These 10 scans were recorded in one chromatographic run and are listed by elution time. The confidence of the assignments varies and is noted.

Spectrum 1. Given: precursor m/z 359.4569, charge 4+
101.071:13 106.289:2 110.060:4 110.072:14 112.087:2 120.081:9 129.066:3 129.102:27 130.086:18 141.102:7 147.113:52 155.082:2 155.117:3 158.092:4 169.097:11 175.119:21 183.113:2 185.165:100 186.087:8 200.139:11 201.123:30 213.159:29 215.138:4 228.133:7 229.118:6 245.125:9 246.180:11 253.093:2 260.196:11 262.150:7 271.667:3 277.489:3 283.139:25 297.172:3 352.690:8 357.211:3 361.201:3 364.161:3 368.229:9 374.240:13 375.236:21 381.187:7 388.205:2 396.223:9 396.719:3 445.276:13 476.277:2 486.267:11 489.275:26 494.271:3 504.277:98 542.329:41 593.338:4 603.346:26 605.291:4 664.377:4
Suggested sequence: KDHLVQATPANLK
Certainty: 0.99
Alternative assignments: none found
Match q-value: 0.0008 | Termini: one end was not made by the enzyme
Marked peaks: 147.113 [y(1)]; 260.196 [y(2)]; 374.240 [y(3)]; 445.276 [y(4)]; 542.329 [y(5)]; 271.667 [y(5)²⁺]; 381.187 [b(3)]; 494.271 [b(4)]; 593.338 [b(5)]; 297.172 [b(5)²⁺]; 361.201 [b(6)²⁺]; 396.719 [b(7)²⁺]; 129.102 [y(1)-H2O]; 130.086 [y(1)-NH3]; 357.211 [y(3)-NH3]; 364.161 [b(3)-NH3]; 352.690 [b(6)-NH3²⁺]; 388.205 [b(7)-NH3²⁺]; 283.139 [internal PAN]; 396.223 [internal PANL]; 101.071 [imm(Q)]; 110.072 [imm(H)]

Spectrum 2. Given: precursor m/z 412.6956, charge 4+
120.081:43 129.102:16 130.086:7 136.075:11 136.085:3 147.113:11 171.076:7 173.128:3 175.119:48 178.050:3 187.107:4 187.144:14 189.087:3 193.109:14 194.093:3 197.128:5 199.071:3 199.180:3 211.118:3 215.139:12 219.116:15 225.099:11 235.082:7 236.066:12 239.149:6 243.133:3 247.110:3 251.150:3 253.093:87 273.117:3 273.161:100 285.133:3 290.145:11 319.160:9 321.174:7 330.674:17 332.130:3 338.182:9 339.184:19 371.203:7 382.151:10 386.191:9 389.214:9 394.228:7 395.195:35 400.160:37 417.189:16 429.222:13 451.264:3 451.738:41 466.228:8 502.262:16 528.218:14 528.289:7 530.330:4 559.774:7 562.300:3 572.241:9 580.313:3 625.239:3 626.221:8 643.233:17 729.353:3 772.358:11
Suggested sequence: DHFQDTLEDVRDR isolated at M+2
Certainty: 0.99
Alternative assignments: none found
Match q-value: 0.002
Marked peaks: 175.119 [y(1)]; 290.145 [y(2)]; 273.161 [y(4)²⁺]; 330.674 [y(5)²⁺]; 395.195 [y(6)²⁺]; 451.738 [y(7)²⁺]; 502.262 [y(8)²⁺]; 559.774 [y(9)²⁺]; 253.093 [b(2)]; 400.160 [b(3)]; 528.218 [b(4)]; 273.117 [y(2)-NH3]; 429.222 [y(3)-NH3]; 528.289 [y(4)-NH3]; 772.358 [y(6)-NH3]; 386.191 [y(6)-H2O²⁺]; 235.082 [b(2)-H2O]; 382.151 [b(3)-H2O]; 625.239 [b(5)-H2O]; 626.221 [b(5)-NH3]; 225.099 [a(2)]; 187.144 [internal TL-CO]; 197.128 [internal TL-H2O]; 215.139 [internal TL]; 243.133 [internal LE]; 285.133 [internal HF]; 371.203 [internal DVR]; 120.081 [imm(F)]

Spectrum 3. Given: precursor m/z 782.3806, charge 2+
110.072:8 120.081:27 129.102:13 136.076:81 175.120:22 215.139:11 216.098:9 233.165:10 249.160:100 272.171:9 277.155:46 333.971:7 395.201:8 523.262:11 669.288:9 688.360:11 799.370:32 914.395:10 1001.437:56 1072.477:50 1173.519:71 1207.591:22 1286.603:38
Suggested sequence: YIITASDFEQGYR isolated at M+1
Certainty: 0.99
Alternative assignments: none found
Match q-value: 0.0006
Marked peaks: 175.120 [y(1)]; 395.201 [y(3)]; 523.262 [y(4)]; 799.370 [y(6)]; 914.395 [y(7)]; 1001.437 [y(8)]; 1072.477 [y(9)]; 1173.519 [y(10)]; 1286.603 [y(11)]; 277.155 [b(2)]; 249.160 [a(2)]; 215.139 [internal IT]; 120.081 [imm(F)]; 136.076 [imm(Y)]

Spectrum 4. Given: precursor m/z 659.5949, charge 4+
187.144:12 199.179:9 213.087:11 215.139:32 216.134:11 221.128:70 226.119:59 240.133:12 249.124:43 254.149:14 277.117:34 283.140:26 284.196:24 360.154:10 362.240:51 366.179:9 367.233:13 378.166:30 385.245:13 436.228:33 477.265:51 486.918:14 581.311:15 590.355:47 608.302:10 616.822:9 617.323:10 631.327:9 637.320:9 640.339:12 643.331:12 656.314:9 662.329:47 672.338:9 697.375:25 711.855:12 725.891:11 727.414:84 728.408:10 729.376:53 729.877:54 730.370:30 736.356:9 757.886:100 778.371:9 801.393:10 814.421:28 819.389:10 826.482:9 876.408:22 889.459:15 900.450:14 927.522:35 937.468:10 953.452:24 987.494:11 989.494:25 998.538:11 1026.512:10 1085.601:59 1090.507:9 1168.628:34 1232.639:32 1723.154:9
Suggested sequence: GLLTFETSSALGPQM(ox)SATVHLDSKK isolated at M+1
Certainty: 0.99
Alternative assignments: none found
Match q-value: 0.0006
Marked peaks: 362.240 [y(3)]; 477.265 [y(4)]; 590.355 [y(5)]; 727.414 [y(6)]; 826.482 [y(7)]; 927.522 [y(8)]; 1085.601 [y(10)]; 1232.639 [y(11)]; 616.822 [y(11)²⁺]; 729.376 [y(13)²⁺]; 757.886 [y(14)²⁺]; 814.421 [y(15)²⁺]; 987.494 [y(19)²⁺]; 284.196 [b(3)]; 385.245 [b(4)]; 1168.628 [y(11)-CH4SO]; 608.302 [y(11)-NH3²⁺]; 672.338 [y(12)-NH3²⁺]; 697.375 [y(13)-CH4SO²⁺]; 725.891 [y(14)-CH4SO²⁺]; 367.233 [b(4)-H2O]; 989.494 [b(10)-H2O]; 187.144 [internal LT-CO]; 215.139 [internal LT]; 216.134 [internal SK]; 221.128 [internal TF-CO]; 226.119 [internal PQ]; 249.124 [internal TF]; 277.117 [internal FE]; 283.140 [internal GPQ]; 360.154 [internal TFE-H2O]; 366.179 [internal HLD]; 378.166 [internal TFE]; 617.323 [y(11)²⁺ iso1]; 729.877 [y(13)²⁺ iso1]

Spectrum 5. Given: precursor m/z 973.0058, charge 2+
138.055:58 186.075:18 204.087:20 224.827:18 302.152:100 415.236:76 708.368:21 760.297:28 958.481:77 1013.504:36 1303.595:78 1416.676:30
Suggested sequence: GLMLLLNDTQHFSNNVK isolated at M+1
Certainty: 0.90
Alternative assignments: none found
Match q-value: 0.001
Marked peaks: 708.368 [y(6)]; 1303.595 [y(11)]; 1416.676 [y(12)]; 302.152 [b(3)]; 415.236 [b(4)]

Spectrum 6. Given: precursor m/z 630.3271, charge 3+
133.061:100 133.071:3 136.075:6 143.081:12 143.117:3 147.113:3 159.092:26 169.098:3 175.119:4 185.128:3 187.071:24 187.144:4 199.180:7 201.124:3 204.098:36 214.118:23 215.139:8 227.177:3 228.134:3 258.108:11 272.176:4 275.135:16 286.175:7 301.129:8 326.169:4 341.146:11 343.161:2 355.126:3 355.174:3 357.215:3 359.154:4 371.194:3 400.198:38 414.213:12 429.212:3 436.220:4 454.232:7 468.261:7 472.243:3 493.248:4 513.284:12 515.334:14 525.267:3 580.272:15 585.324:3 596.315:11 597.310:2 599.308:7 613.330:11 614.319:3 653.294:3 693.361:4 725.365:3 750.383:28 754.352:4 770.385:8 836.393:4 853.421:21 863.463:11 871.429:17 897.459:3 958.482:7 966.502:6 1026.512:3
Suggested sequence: LLENELNAELGLSGASMK
Certainty: 0.90
Alternative assignments: none found
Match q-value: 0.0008 | Termini: one end was not made by the enzyme
Marked peaks: 147.113 [y(1)]; 436.220 [y(4)]; 493.248 [y(5)]; 580.272 [y(6)]; 693.361 [y(7)]; 750.383 [y(8)]; 863.463 [y(9)]; 227.177 [b(2)]; 599.308 [b(5)]; 897.459 [b(8)]; 1026.512 [b(9)]; 199.180 [a(2)]

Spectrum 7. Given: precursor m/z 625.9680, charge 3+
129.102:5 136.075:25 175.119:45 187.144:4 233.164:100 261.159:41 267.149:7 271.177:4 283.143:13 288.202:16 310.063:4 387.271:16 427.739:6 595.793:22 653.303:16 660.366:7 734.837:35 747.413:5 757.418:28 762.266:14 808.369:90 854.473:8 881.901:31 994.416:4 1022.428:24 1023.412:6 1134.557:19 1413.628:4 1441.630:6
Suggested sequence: IFFYDAENPPGSEVLR + a sodium ion in place of a proton (+21.982 Da) (site open)
Certainty: 0.90
Alternative assignments: none found
Marked peaks: 175.119 [y(1)]; 288.202 [y(2)]; 387.271 [y(3)]; 660.366 [y(6)]; 757.418 [y(7)]; 854.473 [y(8)]; 427.739 [y(8)²⁺]; 595.793 [y(11)²⁺]; 653.303 [y(12)²⁺]; 734.837 [y(13)²⁺]; 808.369 [y(14)²⁺]; 881.901 [y(15)²⁺]; 261.159 [b(2)]; 1022.428 [b(8)]; 271.177 [y(2)-NH3]; 233.164 [a(2)]; 136.075 [imm(Y)]

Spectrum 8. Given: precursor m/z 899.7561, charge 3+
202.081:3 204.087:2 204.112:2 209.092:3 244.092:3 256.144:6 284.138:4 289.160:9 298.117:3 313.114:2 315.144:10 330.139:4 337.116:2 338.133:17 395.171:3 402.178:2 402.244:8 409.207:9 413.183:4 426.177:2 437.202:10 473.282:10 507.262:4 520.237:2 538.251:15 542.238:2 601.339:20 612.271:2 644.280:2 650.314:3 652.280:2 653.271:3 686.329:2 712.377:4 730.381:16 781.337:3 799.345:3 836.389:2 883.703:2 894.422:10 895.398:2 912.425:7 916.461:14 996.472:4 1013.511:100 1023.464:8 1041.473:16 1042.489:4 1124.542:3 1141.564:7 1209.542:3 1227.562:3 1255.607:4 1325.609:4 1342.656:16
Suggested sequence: EPEVTDQLEWQSNQPWEQALNR
Certainty: 0.99
Alternative assignments: none found
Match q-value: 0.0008 | Termini: one end was not made by the enzyme
Marked peaks: 289.160 [y(2)]; 402.244 [y(3)]; 473.282 [y(4)]; 601.339 [y(5)]; 730.381 [y(6)]; 916.461 [y(7)]; 1013.511 [y(8)]; 507.262 [y(8)²⁺]; 1141.564 [y(9)]; 1255.607 [y(10)]; 1342.656 [y(11)]; 799.345 [b(7)]; 912.425 [b(8)]; 1041.473 [b(9)]; 1227.562 [b(10)]; 712.377 [y(6)-H2O]; 1124.542 [y(9)-NH3]; 1325.609 [y(11)-NH3]; 209.092 [b(2)-H2O]; 338.133 [b(3)-H2O]; 437.202 [b(4)-H2O]; 538.251 [b(5)-H2O]; 653.271 [b(6)-H2O]; 781.337 [b(7)-H2O]; 894.422 [b(8)-H2O]; 895.398 [b(8)-NH3]; 1023.464 [b(9)-H2O]; 1209.542 [b(10)-H2O]; 202.081 [internal SN]; 244.092 [internal DQ]; 256.144 [internal PW-CO]; 284.138 [internal PW]; 315.144 [internal WQ]; 330.139 [internal QSN]; 395.171 [internal PWE-H2O]; 402.178 [internal WQS]; 413.183 [internal PWE]; 612.271 [internal PWEQA]

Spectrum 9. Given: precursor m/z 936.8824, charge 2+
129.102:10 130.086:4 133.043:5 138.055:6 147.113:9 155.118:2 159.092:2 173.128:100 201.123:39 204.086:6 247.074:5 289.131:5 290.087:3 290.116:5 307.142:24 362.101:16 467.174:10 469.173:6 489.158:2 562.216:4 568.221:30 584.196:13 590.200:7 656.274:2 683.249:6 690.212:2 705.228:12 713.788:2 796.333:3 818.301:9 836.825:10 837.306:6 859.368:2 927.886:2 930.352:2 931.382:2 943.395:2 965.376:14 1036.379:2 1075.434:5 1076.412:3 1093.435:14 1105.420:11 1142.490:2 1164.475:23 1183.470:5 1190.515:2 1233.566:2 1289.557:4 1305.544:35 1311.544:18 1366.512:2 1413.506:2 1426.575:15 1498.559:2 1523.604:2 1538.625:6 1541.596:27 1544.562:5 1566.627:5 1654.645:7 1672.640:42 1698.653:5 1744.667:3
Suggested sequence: unassigned

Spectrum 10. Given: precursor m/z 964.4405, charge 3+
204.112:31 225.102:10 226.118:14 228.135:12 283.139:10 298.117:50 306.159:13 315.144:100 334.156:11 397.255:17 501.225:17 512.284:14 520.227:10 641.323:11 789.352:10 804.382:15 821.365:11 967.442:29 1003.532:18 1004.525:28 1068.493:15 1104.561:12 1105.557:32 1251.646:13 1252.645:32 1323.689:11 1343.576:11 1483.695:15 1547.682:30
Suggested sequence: WQWFWGPGAVQGFM(ox)QTYYEDHLK isolated at M+1
Certainty: 0.85
Alternative assignments: something unlisted, probability 0.15
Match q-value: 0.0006
Marked peaks: 397.255 [y(3)]; 512.284 [y(4)]; 641.323 [y(5)]; 804.382 [y(6)]; 967.442 [y(7)]; 1068.493 [y(8)]; 1343.576 [y(10)]; 1547.682 [y(12)]; 315.144 [b(2)]; 501.225 [b(3)]; 298.117 [b(2)-NH3]; 226.118 [internal PGA]; 228.135 [internal VQ]; 283.139 [internal GPGA]; 306.159 [internal WF-CO]; 334.156 [internal WF]

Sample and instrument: Digestion: trypsin. Instrument: Q Exactive Plus.